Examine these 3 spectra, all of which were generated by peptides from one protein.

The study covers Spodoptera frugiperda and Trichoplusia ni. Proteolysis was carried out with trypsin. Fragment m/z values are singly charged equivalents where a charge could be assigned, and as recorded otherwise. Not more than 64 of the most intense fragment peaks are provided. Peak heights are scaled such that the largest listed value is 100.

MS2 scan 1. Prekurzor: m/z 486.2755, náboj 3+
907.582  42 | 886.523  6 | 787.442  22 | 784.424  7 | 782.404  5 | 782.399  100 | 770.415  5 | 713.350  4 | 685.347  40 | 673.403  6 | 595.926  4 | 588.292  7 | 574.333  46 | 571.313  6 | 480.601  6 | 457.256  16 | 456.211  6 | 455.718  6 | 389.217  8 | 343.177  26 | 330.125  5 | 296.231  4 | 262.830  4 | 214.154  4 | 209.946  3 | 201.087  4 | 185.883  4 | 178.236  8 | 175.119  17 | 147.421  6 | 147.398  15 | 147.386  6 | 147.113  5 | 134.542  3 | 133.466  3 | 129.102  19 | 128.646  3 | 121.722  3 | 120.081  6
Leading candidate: KAEELVNVGKVDR
How sure: secure
Peak identities: 574.333 is y5, 787.442 is y7, 175.119 is y1, 389.217 is y3, 784.424 is b7, 886.523 is y8, 480.601 is precursor-NH3³⁺, 571.313 is b5, 673.403 is y6, 770.415 is y7-NH3

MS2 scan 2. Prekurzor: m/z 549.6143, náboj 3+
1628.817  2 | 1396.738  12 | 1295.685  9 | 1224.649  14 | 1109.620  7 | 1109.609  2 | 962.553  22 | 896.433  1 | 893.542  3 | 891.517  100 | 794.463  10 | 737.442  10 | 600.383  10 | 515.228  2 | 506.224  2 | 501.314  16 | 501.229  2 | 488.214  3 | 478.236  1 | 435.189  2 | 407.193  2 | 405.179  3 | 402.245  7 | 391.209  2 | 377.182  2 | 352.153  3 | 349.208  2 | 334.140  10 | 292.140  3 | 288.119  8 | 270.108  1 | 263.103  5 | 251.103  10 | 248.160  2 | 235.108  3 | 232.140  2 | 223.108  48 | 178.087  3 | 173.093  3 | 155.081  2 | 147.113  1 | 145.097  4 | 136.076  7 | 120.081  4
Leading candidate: SYTADFAPGHVVGLGR
How sure: secure
Peak identities: 891.517 is y9, 223.108 is a2, 962.553 is y10, 501.314 is y5, 1224.649 is y12, 1396.738 is y14, 600.383 is y6, 334.140 is b3-H2O, 251.103 is b2, 737.442 is y7, 794.463 is y8, 1295.685 is y13, 288.119 is int TAD, 136.076 is immonium Y, 402.245 is y4, 1109.620 is y11, 263.103 is int DF, 145.097 is int TA-CO, 120.081 is immonium F, 173.093 is int TA, 235.108 is int DF-CO, 352.153 is b3, 405.179 is b4-H2O, 292.140 is int PGH, 391.209 is int PGHV, 232.140 is y2, 515.228 is b10-H2O²⁺, 155.081 is int PG, 435.189 is int TADF, 270.108 is int TAD-H2O

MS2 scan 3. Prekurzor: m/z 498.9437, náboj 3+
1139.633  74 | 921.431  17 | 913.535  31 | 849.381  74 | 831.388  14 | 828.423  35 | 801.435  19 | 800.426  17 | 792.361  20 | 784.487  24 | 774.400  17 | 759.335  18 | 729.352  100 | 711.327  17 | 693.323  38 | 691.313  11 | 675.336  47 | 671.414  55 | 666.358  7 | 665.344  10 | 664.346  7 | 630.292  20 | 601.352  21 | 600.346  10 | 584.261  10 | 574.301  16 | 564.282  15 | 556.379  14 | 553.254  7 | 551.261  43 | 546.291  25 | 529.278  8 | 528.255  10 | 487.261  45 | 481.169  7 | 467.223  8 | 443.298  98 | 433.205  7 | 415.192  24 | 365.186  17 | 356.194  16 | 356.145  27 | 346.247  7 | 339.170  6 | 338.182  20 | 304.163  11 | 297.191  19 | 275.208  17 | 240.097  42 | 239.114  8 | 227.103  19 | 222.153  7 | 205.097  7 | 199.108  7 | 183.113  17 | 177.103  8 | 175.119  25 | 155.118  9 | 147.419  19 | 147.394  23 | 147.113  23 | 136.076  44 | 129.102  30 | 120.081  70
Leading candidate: QQVPEEIDLPAKK
How sure: secure
Peak identities: 443.298 is y4, 1139.633 is y10, 671.414 is y6, 240.097 is b2-NH3, 693.323 is b6-H2O, 913.535 is y8, 129.102 is y1-H2O, 356.145 is int PEE, 784.487 is y7, 147.113 is y1, 338.182 is b3-H2O, 297.191 is int PAK, 275.208 is y2, 711.327 is b6, 921.431 is b8-H2O, 356.194 is b3, 564.282 is b5-H2O, 556.379 is y5, 584.261 is int PEEID, 239.114 is b2-H2O, 666.358 is b12-NH3²⁺, 346.247 is y3, 222.153 is y4²⁺, 339.170 is b3-NH3

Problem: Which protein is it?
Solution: WD repeat-containing protein 74-like (LOC113507915, A0A7E5X0H2, Trichoplusia ni).

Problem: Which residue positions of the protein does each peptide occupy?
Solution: SYTADFAPGHVVGLGR (86-101), KAEELVNVGKVDR (121-133), QQVPEEIDLPAKK (368-380).

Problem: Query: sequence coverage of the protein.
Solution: Sequence coverage is 10% (42 of 430 residues).